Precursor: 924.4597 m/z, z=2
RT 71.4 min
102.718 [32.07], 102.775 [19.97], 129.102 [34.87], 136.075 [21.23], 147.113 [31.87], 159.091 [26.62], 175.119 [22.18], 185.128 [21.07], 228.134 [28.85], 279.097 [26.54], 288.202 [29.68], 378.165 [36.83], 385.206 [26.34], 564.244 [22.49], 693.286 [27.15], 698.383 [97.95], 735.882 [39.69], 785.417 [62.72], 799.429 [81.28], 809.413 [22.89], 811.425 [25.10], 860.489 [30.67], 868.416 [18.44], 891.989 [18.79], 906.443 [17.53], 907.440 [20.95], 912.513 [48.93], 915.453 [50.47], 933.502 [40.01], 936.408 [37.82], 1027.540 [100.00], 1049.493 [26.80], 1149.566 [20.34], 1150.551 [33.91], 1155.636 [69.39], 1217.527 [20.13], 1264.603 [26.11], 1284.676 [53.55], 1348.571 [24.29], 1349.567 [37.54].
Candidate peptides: {"YDVWEKDITPSPELR": "99%"}
Chemical formula: C84H126N20O27
Precursor error: -2.9 ppm
Intensity explained: 61%
Cleavages seen: 10 of 14
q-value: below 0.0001
Observed mass: 1846.905 Da
Peak assignments: 1027.54 y9, 698.38 y6, 799.43 y7, 1155.64 y10, 785.42 y13^2, 1284.68 y11, 915.45 p-H2O^2, 912.51 y8, 735.88 y12^2, 936.41 b7, 378.17 b3, 288.20 y2, 693.29 b5, 1049.49 b8, 159.09 Imm-W, 279.10 b2, 564.24 b4, 175.12 y1, 136.08 Imm-Y

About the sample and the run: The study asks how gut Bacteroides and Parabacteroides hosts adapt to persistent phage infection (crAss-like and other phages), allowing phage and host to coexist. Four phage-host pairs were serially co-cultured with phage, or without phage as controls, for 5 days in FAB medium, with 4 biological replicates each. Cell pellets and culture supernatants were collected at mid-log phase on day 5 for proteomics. Digested with trypsin. The peptide ions were fragmented by HCD; the mass spectrometer was Orbitrap Exploris 480.